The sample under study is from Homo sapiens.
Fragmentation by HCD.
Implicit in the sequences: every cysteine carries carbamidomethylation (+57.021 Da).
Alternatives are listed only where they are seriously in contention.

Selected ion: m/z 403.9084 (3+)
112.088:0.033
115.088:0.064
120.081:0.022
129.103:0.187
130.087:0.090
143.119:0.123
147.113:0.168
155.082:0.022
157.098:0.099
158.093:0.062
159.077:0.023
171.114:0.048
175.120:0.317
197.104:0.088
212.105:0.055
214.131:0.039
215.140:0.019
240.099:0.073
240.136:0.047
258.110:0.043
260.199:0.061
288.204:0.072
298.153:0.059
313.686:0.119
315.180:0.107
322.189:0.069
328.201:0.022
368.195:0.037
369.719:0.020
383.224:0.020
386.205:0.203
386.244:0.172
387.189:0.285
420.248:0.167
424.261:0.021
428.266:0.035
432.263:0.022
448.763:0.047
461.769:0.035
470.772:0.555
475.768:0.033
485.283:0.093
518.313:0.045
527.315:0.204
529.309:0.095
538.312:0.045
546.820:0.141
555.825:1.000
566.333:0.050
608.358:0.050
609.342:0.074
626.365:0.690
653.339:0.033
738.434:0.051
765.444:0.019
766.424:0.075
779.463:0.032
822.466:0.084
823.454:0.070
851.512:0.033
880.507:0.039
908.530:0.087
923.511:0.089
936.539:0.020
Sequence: VGLTGRPPSGIR
ID confidence: very strong
Theoretical neutral mass: 1208.6990 Da
Precursor mass error: +3.6 ppm
Explained intensity: 67%
Residues the ladder does not order: G5-R6, S9-G10
Annotated peaks: {"immonium R-NH3": 112.09, "a2": 129.10, "internal GL-CO": 143.12, "b2": 157.10, "y1-NH3": 158.09, "internal TG": 159.08, "internal GL": 171.11, "y1": 175.12, "internal GR": 214.13, "internal LT": 215.14, "y2": 288.20, "y6++": 313.69, "internal TGR": 315.18, "y3-NH3": 328.20, "y7-NH3++": 383.22, "y8++": 420.25, "internal LTGR": 428.27, "y4": 432.26, "y9-H2O++": 461.77, "y9++": 470.77, "y10-H2O++": 518.31, "y10++": 527.32, "y5": 529.31, "y11-H2O++": 546.82, "y11++": 555.83, "y6-H2O": 608.36, "y6-NH3": 609.34, "y6": 626.37, "y7-NH3": 765.44, "y8-NH3": 822.47, "y9-NH3": 923.51}